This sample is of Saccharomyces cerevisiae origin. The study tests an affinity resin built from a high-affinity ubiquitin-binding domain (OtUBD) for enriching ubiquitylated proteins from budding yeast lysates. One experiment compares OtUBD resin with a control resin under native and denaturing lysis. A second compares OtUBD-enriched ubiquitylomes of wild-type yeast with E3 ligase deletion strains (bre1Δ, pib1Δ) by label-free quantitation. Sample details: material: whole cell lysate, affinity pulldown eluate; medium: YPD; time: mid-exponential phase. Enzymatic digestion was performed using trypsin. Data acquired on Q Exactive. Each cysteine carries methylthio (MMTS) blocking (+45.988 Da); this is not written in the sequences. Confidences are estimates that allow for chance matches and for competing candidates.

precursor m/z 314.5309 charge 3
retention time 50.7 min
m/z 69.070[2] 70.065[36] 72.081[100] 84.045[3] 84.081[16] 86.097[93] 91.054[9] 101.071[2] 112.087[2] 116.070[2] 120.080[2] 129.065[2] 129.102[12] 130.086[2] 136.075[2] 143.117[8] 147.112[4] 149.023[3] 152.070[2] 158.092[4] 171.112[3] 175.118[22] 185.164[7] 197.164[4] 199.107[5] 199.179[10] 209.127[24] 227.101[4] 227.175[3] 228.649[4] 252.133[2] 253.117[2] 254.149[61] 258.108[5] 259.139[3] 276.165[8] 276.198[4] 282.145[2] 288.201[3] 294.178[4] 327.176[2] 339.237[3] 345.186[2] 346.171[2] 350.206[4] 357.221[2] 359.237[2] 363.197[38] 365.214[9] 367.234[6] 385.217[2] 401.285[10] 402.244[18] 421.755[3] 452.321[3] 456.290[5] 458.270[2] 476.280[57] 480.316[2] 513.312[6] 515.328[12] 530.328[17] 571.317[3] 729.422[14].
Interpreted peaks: 175.118: y1 +R, 259.139: y5++, 729.422: y7 +VL, 365.214: y7++, 421.755: y8++ +I, 158.092: y1-NH3, 185.164: a2, 72.081: Imm-V, 84.045: Imm-E-H2O, 86.097: Imm-L/I, 112.087: Imm-R-NH3
What it could be: {"VIVLGEGVR": "80%", "none of these": "20%"}